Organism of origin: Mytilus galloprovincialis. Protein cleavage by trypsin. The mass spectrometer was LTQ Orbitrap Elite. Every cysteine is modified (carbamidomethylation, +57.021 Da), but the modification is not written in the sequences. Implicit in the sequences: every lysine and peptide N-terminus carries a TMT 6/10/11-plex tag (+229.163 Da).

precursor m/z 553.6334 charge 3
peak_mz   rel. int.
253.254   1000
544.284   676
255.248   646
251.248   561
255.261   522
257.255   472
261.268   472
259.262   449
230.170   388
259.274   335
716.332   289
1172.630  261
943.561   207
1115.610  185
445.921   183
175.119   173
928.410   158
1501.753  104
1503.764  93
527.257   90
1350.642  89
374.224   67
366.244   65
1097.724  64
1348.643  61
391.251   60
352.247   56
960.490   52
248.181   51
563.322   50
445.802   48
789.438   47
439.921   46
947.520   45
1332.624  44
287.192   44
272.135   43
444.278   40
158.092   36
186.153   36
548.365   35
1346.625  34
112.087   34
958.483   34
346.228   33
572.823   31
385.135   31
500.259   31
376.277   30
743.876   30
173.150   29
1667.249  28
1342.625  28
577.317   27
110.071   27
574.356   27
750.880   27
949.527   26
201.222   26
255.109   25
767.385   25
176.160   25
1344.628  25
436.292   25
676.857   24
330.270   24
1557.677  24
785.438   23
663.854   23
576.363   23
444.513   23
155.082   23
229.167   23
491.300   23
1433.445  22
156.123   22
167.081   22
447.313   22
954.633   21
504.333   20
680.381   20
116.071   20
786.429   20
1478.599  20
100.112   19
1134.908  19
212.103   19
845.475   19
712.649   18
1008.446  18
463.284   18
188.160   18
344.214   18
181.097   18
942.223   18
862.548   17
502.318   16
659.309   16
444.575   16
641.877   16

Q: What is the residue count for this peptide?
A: The peptide has 12 residues.

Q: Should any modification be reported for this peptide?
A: Negative.

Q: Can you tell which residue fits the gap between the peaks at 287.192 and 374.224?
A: The residue matching the gap of 87.032 is serine (S), residue mass 87.032.

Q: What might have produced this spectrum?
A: GSKPDGDGPTNR (confidence 0.99)

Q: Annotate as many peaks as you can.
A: y1 (175.12), y5 (544.28), y6 (659.31), y7 (716.33), y9 (928.41), b1 (287.19), b2 (374.22), b3²⁺ (366.24), b5 (943.56), b7 (1115.61), b8 (1172.63), y1-NH3 (158.09), y2-NH3 (272.14), y5-NH3 (527.26), b5-H2O²⁺ (463.28), b10-H2O²⁺ (676.86), a2 (346.23), internal-PDGD (385.14), imm(R-NH3) (112.09), whole tag (230.17)